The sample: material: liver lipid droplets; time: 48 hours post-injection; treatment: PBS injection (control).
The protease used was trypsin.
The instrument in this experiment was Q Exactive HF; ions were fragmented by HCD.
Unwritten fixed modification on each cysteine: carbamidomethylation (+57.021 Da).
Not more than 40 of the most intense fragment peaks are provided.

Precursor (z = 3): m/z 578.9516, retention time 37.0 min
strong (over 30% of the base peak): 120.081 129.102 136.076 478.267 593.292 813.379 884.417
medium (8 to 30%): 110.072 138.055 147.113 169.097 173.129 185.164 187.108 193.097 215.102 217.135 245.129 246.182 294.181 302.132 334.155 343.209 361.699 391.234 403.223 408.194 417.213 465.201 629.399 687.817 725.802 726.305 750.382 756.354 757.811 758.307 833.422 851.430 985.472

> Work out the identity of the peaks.
immonium F: 120.08
y(1)-H2O: 129.10
immonium Y: 136.08
y(1): 147.11
a(2): 187.11
b(2): 215.10
internal PF-CO: 217.14
internal PF: 245.13
y(2): 294.18
y(3): 391.23
internal PFY: 408.19
b(7)-H2O++: 417.21
y(4): 478.27
y(5): 593.29
y(12)-H2O++: 687.82
b(6): 750.38
y(6): 756.35
y(7): 813.38
b(7)-H2O: 833.42
b(7): 851.43
y(8): 884.42
y(9): 985.47

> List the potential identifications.
VDKPFYTAGYDSPFK (99%)

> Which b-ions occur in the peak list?
b2, b6 and b7.